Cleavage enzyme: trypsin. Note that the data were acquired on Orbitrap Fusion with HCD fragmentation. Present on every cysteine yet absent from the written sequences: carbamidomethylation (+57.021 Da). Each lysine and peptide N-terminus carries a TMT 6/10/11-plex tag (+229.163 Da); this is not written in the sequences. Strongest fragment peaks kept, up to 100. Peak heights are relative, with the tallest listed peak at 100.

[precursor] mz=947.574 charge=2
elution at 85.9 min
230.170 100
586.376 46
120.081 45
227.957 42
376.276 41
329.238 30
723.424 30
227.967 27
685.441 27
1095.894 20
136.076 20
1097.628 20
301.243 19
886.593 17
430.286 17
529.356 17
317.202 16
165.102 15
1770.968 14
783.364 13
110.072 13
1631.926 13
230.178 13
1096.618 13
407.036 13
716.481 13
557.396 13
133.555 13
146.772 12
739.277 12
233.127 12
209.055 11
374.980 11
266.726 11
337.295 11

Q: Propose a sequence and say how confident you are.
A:
* SIVGVIPYLPYSK (secure)

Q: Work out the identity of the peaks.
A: y1 = 376.276, y4 = 723.424, y7 = 1096.618, b1 = 317.202, b2 = 430.286, b3 = 529.356, b4 = 586.376, b5 = 685.441, Y immonium = 136.076, cleaved tag = 230.170

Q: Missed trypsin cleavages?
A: There are none.

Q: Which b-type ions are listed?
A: b1, b2, b3, b4 and b5.

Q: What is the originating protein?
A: GH23275p (Dmel\CG2246, Q9VA53), residues 109 to 121.